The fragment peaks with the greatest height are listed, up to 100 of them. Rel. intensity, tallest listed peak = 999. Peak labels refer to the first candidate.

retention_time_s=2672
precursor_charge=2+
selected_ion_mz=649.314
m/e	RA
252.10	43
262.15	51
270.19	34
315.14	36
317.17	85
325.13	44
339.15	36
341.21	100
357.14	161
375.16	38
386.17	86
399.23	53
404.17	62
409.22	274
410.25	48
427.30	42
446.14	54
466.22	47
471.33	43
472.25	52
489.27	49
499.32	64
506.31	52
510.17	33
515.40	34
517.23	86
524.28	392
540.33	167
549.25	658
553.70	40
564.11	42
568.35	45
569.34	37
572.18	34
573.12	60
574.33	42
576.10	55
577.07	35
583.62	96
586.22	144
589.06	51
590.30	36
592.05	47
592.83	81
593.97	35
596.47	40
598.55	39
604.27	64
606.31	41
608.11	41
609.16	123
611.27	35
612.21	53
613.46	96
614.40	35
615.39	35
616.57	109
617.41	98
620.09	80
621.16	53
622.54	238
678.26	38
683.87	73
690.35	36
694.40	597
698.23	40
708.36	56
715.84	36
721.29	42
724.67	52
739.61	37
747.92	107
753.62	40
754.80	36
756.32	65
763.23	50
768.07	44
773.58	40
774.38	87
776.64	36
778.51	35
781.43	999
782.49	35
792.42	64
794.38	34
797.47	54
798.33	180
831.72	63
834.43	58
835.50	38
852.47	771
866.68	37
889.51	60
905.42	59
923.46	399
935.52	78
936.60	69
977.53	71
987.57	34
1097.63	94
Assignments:
m/z 781.43: y7
m/z 852.47: y8
m/z 549.25: y10^2
m/z 694.40: y6
m/z 923.46: y9
m/z 524.28: y4
m/z 409.22: y3
m/z 540.33: y10-18^2
m/z 357.14: b3-18
m/z 586.22: b6-18
m/z 1097.63: y10
m/z 774.38: b8
m/z 517.23: b5
m/z 592.83: y11^2
m/z 499.32: b5-18
m/z 604.27: b6
m/z 889.51: b9
m/z 834.43: y8-18
m/z 446.14: b4
m/z 506.31: y4-18
m/z 262.15: y2
m/z 489.27: a5
m/z 410.25: y3 iso1
m/z 375.16: b3
m/z 782.49: y7 iso1
Proposed sequence: LSC[Propionamide]AASGIDFSR
P(correct): 0.90
Modifications: propionamide on C3
Formula: C54H88N16O19S
Theoretical neutral mass: 1296.6132 Da
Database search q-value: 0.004
Residues whose order the peaks leave open: G7-I8, S11-R12

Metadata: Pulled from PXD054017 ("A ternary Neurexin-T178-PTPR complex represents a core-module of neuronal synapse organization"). Species in the dataset: Mus musculus and Rattus norvegicus. Sample details: material: brain membrane fraction; treatment: affinity purification with anti-XKR6; method: Orbitrap Elite, CID top10. The proteins were cleaved with trypsin. Expect fragment mass errors of up to 0.5 m/z.